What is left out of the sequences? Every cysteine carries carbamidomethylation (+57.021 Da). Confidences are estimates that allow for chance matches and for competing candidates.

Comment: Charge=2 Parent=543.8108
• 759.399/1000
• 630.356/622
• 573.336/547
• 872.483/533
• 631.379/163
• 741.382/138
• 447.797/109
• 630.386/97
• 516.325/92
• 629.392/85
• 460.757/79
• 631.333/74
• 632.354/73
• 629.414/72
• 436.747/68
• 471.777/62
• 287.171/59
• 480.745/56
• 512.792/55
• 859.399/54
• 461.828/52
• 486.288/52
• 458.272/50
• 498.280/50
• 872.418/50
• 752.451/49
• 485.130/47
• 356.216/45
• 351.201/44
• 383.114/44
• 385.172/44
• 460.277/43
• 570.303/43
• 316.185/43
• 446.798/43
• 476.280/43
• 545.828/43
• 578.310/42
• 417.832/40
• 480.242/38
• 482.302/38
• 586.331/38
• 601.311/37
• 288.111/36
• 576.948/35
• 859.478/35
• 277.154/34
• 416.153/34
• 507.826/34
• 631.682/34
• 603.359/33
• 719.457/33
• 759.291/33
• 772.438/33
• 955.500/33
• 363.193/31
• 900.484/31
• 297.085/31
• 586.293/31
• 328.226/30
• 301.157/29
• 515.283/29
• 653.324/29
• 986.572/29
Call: TLIEGPLTSR
Certainty: 0.99
Runners-up: none found
Mods: none | Molecular formula: C47H83N13O16 | Mass error: -0.9 ppm | Explained intensity: 55% | Backbone bonds with an ion: 6 of 9 | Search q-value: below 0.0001 | Protein: DUF1036 domain-containing protein (BruAb1_1734, Q57BD2) | Measured neutral mass: 1085.607 Da
Peak annotations:
y5++: 287.171
b3: 328.226
internal LIE: 356.216
y3: 363.193
y8++: 436.747
y4-H2O: 458.272
y4: 476.280
y5: 573.336
y6: 630.356
y7-H2O: 741.382
y7: 759.399
y8: 872.483

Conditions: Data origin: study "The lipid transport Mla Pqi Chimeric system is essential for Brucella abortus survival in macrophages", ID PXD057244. Sample from Brucella abortus. The sample: material: cell lysate; extract: Strep-tag affinity pull-down of MpcA (MagStrep XT beads). Enzymatic digestion was performed using trypsin. Source instrument: timsTOF Pro.